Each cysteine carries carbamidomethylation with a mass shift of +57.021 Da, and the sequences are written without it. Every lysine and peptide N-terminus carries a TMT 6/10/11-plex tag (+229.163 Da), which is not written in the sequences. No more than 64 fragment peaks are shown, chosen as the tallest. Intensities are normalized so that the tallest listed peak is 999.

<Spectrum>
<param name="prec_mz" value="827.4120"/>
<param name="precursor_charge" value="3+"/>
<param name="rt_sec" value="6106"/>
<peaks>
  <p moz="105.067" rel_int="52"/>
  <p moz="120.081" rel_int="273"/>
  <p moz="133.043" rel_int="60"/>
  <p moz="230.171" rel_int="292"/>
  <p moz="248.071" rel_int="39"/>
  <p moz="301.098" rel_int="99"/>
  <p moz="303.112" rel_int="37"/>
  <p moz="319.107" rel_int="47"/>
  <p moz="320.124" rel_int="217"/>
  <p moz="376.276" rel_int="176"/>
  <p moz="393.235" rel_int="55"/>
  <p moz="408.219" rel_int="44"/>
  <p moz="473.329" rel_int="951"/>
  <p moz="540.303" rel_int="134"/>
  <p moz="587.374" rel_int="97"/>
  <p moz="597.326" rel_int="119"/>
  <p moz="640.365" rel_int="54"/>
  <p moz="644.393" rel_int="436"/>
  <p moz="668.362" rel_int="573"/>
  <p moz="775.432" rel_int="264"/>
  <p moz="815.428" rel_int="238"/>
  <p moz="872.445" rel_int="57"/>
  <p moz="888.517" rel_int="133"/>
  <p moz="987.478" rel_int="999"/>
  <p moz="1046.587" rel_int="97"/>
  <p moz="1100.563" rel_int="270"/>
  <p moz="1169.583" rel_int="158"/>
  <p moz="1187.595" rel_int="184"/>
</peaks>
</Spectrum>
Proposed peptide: YFGAFGDLSCASAIM[Oxidation]GNPK
Match probability: 0.99
PTMs: oxidation on M15
Chemical formula: C105[13C]8H172N24[15N]2O32S2
Theoretical neutral mass: 2479.2281 Da
Share of listed intensity explained: 90%
Protein: Hemoglobin, beta adult 2 (hbba2, Q6ZM12)
Location: 42-60
Order taken from the database: C10-M15
Marked peaks: 120.081 -> F immonium | 133.043 -> C(cam) immonium | 230.171 -> tag ion | 248.071 -> internal SC | 301.098 -> internal SCA-H2O | 319.107 -> internal SCA | 320.124 -> internal FGD | 376.276 -> y1 | 393.235 -> b1 | 473.329 -> y2 | 540.303 -> b2 | 587.374 -> y3 | 597.326 -> b3 | 640.365 -> a4 | 644.393 -> y4 | 668.362 -> b4 | 815.428 -> b5 | 872.445 -> b6 | 987.478 -> b7 | 1100.563 -> b8 | 1169.583 -> b9-H2O | 1187.595 -> b9

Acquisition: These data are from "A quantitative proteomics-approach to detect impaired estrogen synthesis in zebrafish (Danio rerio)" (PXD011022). Sampled organism(s): Danio rerio. Zebrafish were exposed for 21 days to the aromatase inhibitor fadrozole at 0, 0.1, 1 and 10 µg/L in a fish short-term reproduction assay to link aromatase inhibition with reproductive effects. Liver and gonad proteomes of each sex were quantified by TMT-6plex, with the dose groups and replicates pooled into one multiplexed run per tissue. Protease used: trypsin. Instrument of acquisition: Q Exactive.